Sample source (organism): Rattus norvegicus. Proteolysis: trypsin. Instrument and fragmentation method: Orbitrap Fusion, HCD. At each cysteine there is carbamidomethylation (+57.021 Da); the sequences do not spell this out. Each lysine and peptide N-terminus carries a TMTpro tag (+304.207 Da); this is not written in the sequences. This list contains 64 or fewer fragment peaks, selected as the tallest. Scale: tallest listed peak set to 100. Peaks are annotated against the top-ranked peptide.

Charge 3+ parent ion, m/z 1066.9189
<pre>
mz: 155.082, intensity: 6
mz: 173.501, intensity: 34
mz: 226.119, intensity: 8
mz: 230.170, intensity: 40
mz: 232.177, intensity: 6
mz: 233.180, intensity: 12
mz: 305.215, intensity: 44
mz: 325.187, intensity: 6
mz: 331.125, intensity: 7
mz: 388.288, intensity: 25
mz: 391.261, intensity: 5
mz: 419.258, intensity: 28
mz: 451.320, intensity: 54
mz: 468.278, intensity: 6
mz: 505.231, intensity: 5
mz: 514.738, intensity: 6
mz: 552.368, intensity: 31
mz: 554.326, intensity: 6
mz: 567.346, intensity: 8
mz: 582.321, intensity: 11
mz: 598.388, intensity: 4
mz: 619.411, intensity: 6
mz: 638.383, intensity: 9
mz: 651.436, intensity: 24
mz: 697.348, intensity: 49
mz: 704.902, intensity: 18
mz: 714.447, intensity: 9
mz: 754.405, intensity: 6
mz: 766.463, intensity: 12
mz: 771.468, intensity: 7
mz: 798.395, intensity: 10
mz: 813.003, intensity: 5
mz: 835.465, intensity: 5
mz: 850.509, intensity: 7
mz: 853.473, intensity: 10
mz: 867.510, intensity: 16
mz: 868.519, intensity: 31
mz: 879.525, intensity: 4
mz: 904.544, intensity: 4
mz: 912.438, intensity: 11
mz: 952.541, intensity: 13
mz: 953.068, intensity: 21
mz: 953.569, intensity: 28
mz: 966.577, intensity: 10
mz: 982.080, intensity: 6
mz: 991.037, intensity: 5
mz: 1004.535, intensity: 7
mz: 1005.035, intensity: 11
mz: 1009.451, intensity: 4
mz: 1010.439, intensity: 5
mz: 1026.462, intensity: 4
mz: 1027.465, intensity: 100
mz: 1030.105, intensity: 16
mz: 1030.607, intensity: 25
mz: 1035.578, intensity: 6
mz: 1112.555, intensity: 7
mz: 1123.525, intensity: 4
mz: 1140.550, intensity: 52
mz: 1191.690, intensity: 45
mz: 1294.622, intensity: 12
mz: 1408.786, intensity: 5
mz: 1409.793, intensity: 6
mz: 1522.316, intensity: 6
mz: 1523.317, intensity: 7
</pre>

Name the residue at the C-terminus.
It is lysine (K).

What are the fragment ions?
451.320 → y1+
552.368 → y2+
651.436 → y3+
766.463 → y4+
867.510 → y5+
966.577 → y6+
1191.690 → y8+
904.544 → y11++
953.068 → y12++
1030.105 → y14++
419.258 → b1+
582.321 → b2+
697.348 → b3+
798.395 → b4+
912.438 → b5+
1027.465 → b6+
1140.550 → b7+
1294.622 → b9+
1004.535 → b13++
1009.451 → b6-H2O+
1010.439 → b6-NH3+
1123.525 → b7-NH3+
391.261 → a1+
554.326 → a2+
1112.555 → a7+
155.082 → int PG
226.119 → int PQ
325.187 → int PQV
331.125 → int DTN
714.447 → int PPSK
868.519 → int PGPPSK
305.215 → intact tag
953.569 → y12++ isotope
1005.035 → b13++ isotope
1030.607 → y14++ isotope

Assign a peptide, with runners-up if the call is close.
NYDTNDLPGPPSKPQVTDVTK (very strong)

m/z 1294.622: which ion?
The m/z 1294.622 peak is b9+, meaning the first 9 residues (NYDTNDLPG), charge 1+.

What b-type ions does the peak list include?
b1, b2, b3, b4, b5, b6, b7, b9 and b13.